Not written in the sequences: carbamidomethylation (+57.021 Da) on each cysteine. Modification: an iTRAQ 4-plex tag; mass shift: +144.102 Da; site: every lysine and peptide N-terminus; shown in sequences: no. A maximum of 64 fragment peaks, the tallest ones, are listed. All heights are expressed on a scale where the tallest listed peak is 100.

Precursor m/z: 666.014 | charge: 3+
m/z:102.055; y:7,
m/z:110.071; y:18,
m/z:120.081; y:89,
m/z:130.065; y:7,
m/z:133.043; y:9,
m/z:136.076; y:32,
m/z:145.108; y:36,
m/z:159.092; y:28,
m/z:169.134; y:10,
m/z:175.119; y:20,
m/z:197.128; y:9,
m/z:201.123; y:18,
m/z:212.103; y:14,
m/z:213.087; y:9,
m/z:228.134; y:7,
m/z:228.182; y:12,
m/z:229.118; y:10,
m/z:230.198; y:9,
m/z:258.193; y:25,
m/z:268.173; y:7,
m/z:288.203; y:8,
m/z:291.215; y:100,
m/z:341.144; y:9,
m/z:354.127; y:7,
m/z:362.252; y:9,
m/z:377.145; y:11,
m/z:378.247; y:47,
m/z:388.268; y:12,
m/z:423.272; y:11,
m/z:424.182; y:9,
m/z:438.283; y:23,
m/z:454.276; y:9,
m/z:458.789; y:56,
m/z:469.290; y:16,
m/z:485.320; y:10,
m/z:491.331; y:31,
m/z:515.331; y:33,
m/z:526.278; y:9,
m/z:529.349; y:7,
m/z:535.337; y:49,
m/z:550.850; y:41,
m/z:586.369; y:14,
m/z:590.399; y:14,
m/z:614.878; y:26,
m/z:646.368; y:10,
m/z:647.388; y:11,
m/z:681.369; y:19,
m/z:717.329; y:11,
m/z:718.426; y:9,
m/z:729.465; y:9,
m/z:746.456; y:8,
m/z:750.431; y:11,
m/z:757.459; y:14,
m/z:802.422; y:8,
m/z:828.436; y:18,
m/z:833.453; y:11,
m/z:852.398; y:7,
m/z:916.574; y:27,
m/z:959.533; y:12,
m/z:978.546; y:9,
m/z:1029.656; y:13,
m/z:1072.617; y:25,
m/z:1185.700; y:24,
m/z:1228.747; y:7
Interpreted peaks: 102.055 imm. E; 120.081 imm. F; 145.108 intact tag; 230.198 a1; 258.193 b1; 268.173 y3²⁺; 291.215 y1; 424.182 int. PNPD; 438.283 y2; 469.290 b3; 535.337 y3; 646.368 y4-H2O; 681.369 b5; 828.436 b6
Hits: {"IPNPDFFEDLEPFK": "99%"}
Mods: only the fixed ones
Theoretical neutral mass: 1995.0233 Da
Explained intensity: 35%
Backbone bonds with an ion: 7 of 13
Taxon: Mus musculus
Observed mass: 1995.020 Da

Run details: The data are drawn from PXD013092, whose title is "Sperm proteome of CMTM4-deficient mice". The sample was sourced from Mus musculus. The sample: material: sperm; itraq mix: Cmtm4 knockout and wild type. The peptides come from proteins digested with trypsin. The mass spectrometer was Q Exactive.